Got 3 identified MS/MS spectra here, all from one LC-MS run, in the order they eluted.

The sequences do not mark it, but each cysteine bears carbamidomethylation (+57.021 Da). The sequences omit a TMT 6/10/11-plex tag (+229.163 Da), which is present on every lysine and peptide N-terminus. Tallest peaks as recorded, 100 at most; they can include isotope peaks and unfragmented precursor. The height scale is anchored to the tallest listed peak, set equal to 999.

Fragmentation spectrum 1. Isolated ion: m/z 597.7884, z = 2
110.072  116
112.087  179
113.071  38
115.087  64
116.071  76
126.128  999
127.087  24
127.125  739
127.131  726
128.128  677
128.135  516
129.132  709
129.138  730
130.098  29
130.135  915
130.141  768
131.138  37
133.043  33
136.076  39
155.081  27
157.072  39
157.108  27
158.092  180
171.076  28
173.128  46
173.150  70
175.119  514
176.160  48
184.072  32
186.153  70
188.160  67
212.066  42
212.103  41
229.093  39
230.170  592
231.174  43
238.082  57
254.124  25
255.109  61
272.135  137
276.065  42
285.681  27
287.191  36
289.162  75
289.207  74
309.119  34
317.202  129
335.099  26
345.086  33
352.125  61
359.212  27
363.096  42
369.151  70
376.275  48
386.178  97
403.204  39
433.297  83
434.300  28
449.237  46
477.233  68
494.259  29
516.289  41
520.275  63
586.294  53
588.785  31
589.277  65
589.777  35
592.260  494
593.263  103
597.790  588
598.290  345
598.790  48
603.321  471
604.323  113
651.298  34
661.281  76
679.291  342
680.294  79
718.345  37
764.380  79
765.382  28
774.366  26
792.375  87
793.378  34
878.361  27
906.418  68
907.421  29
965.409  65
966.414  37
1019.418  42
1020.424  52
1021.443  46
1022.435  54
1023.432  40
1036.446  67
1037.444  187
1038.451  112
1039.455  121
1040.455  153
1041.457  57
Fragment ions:
112.087	imm. R-17
126.128	reporter ion
127.125	reporter ion
127.131	reporter ion
128.128	reporter ion
128.135	reporter ion
129.132	reporter ion
129.138	reporter ion
130.135	reporter ion
130.141	reporter ion
131.138	reporter ion
133.043	imm. C(cam)
157.108	y_1-18
158.092	y_1-17
175.119	y_1
229.093	int. NN
230.170	tag ion
231.174	tag ion isotope
272.135	y_2-17
276.065	int. CD
289.162	y_2
289.207	a_1
317.202	b_1
345.086	int. CDS-18
363.096	int. CDS
386.178	y_3-17
403.204	y_3
449.237	a_2
477.233	b_2
516.289	y_4
586.294	y_5-17
588.785	p-18(2+)
589.277	p-17(2+)
589.777	p-17(2+) isotope
592.260	b_3
593.263	b_3 isotope
597.790	p(2+)
598.290	p(2+) isotope
598.790	p(2+) 2nd isotope
603.321	y_5
604.323	y_5 isotope
651.298	a_4
661.281	b_4-18
679.291	b_4
680.294	b_4 isotope
718.345	y_6
764.380	a_5
765.382	a_5 isotope
774.366	b_5-18
792.375	b_5
793.378	b_5 isotope
906.418	b_6
907.421	b_6 isotope
Peptide call: SCDSLNNR [99%]
Mass error: -3.3 ppm; Matched intensity: 83%

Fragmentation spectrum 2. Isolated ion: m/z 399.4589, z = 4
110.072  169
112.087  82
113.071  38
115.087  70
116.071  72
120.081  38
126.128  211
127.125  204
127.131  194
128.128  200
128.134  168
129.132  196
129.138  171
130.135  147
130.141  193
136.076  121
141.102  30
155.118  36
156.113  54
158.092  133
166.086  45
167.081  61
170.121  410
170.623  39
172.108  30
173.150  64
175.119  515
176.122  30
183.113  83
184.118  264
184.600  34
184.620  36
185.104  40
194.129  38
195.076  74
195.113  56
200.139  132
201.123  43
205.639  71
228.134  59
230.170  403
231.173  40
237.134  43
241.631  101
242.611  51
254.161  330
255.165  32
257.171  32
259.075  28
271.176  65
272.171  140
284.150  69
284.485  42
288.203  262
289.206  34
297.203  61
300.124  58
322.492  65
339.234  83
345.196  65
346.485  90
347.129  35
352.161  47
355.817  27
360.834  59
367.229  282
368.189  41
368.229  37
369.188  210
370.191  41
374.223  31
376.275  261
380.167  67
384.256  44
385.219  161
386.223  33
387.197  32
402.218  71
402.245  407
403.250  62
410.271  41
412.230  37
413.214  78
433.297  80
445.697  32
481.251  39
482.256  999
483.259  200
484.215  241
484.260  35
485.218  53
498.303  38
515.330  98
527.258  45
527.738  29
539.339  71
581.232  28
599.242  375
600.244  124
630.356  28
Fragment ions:
110.072	imm. H
112.087	imm. R-17
126.128	reporter ion
127.125	reporter ion
127.131	reporter ion
128.128	reporter ion
128.134	reporter ion
129.132	reporter ion
129.138	reporter ion
130.135	reporter ion
130.141	reporter ion
158.092	y_1-17
175.119	y_1
176.122	y_1 isotope
184.118	b_1(2+)
184.620	b_1(2+) isotope
200.139	int. LN-28
228.134	int. LN
230.170	tag ion
231.173	tag ion isotope
241.631	b_2(2+)
254.161	int. PR
255.165	int. PR isotope
271.176	y_2-17
284.150	b_5(3+)
284.485	b_5(3+) isotope
288.203	y_2
289.206	y_2 isotope
322.492	b_6(3+)
339.234	a_1
360.834	b_7(3+)
367.229	b_1
368.229	b_1 isotope
369.188	int. DPR
370.191	int. DPR isotope
385.219	y_3-17
386.223	y_3-17 isotope
402.245	y_3
403.250	y_3 isotope
482.256	b_2
483.259	b_2 isotope
484.215	int. DPRD
484.260	b_2 2nd isotope
485.218	int. DPRD isotope
498.303	y_4-17
515.330	y_4
599.242	int. PRDDD
600.244	int. PRDDD isotope
630.356	y_5
Peptide call: HDPRDDDLNLR [99%]
Mass error: +0.2 ppm; Matched intensity: 71%

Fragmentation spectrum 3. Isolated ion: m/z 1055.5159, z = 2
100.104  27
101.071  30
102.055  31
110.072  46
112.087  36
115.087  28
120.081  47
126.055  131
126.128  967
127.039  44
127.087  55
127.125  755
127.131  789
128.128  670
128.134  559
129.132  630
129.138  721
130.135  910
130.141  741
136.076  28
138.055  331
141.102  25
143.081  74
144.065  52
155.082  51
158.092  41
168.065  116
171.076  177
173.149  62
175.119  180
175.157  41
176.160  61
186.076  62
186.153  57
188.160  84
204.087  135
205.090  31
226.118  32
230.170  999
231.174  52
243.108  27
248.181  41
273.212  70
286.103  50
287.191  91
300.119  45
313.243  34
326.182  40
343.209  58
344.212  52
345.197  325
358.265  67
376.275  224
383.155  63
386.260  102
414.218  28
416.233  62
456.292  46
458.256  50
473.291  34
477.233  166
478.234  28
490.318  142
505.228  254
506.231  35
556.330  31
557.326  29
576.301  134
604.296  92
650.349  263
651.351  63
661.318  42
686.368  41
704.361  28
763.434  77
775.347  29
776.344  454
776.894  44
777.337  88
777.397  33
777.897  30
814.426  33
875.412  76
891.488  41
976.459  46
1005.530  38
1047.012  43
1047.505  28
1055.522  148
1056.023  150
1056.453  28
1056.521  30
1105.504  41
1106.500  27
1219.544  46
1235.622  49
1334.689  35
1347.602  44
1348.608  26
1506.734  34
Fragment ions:
101.071	imm. Q
102.055	imm. E
126.128	reporter ion
127.125	reporter ion
127.131	reporter ion
128.128	reporter ion
128.134	reporter ion
129.132	reporter ion
129.138	reporter ion
130.135	reporter ion
130.141	reporter ion
230.170	tag ion
231.174	tag ion isotope
345.197	b_1
358.265	y_1-18
376.275	y_1
473.291	y_2-17
477.233	a_2
478.234	a_2 isotope
490.318	y_2
505.228	b_2
506.231	b_2 isotope
576.301	a_3
604.296	b_3
650.349	y_3
651.351	y_3 isotope
661.318	b_4
763.434	y_4
776.344	b_5
875.412	b_6
891.488	y_5
976.459	b_7
1005.530	y_6
1047.012	p-17(2+)
1047.505	p-17(2+) isotope
1055.522	p(2+)
1056.023	p(2+) isotope
1056.521	p(2+) 2nd isotope
1105.504	b_8
1106.500	b_8 isotope
1219.544	b_9
1235.622	y_8
1334.689	y_9
1347.602	b_10
1348.608	b_10 isotope
1506.734	y_11
Peptide call: DCVGDVTENQICNK [99%]
Mass error: -3.0 ppm; Matched intensity: 77%

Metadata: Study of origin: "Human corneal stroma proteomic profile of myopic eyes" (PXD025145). organism=Homo sapiens. Lenticule stroma pooled, SDT lysis, FASP trypsin digestion, TMT labelling (6 channels), high-pH reversed-phase fractionation; nano-LC C18, Q Exactive positive mode, data-dependent top-10 HCD. Digestion: trypsin. The instrument was Q Exactive, and the fragmentation method was HCD.